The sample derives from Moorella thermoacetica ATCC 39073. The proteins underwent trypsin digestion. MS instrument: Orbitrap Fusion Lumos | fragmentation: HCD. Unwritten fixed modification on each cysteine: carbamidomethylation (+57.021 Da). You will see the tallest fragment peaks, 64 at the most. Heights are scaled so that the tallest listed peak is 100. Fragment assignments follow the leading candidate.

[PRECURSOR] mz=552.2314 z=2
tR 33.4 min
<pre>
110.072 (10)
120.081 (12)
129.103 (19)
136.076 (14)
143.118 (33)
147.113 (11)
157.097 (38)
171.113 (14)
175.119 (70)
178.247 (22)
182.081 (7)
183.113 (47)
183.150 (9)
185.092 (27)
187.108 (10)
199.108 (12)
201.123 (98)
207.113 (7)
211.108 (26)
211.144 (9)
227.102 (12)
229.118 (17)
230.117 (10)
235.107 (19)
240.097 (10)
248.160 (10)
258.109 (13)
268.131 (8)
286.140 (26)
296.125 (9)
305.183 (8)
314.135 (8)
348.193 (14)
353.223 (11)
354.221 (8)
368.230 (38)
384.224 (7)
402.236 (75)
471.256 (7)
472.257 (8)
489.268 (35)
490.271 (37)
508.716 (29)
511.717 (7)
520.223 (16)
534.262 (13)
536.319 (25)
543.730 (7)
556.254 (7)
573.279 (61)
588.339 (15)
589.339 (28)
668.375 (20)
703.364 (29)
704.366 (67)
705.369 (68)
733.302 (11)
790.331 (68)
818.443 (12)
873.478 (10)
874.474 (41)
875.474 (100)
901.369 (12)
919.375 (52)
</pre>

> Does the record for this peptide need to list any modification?
No reportable modification.

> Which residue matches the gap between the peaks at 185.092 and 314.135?
Difference 129.043, in line with glutamate (E) (residue mass 129.043).

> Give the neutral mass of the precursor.
1102.448 Da, found by subtracting 1.00728 from the m/z and multiplying the difference by 2.

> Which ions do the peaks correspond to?
157.097 a2
175.119 y1
185.092 b2
286.140 a3
296.125 b3-18
314.135 b3
508.716 y8(2+)
556.254 y4-17
573.279 y4
790.331 y6
901.369 y7-18
919.375 y7

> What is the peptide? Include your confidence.
#1 SPEGCPWDR - very strong, 99%
Likely interfering peptide: EVGLDVSPGTK, charge 2, m/z 551.29; its peaks: y1 147.113, b2 229.118, y2 248.160, y3 305.183, y4 402.236, y5 489.268, y6 588.339, y7 703.364